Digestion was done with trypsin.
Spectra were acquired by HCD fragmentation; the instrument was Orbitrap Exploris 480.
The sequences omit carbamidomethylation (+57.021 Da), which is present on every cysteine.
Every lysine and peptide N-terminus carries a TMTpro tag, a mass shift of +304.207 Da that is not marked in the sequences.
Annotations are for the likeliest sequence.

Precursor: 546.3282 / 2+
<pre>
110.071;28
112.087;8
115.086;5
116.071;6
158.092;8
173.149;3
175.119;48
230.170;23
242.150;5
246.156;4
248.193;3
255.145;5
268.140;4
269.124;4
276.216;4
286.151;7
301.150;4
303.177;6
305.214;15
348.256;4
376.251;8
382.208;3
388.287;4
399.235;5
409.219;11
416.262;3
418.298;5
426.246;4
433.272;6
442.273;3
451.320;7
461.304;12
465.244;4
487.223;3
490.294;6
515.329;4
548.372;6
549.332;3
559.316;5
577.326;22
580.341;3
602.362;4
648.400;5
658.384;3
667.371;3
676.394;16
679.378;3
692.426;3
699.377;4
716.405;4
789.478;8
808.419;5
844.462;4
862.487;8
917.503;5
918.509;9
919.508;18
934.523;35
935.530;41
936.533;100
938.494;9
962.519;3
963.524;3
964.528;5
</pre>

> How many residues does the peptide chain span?
The peptide has 7 residues.

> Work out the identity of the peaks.
112.087 [imm(R-NH3)] | 158.092 [y1-NH3] | 175.119 [y1] | 286.151 [y2-NH3] | 301.150 [int. NSV] | 303.177 [y2] | 305.214 [intact tag] | 348.256 [a1] | 376.251 [b1] | 399.235 [y3-NH3] | 416.262 [y3] | 490.294 [b2] | 515.329 [y4] | 549.332 [a3] | 559.316 [b3-H2O] | 577.326 [b3] | 602.362 [y5] | 648.400 [a4] | 658.384 [b4-H2O] | 676.394 [b4] | 699.377 [y6-NH3] | 716.405 [y6] | 789.478 [b5]

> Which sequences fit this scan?
ANSVLQR, 0.99

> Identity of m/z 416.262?
m/z 416.262 is labelled y3, which refers to the last 3 residues (LQR), charge 1+.

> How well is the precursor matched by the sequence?
The theoretical m/z is 546.3282, which gives an error of -0.1 ppm.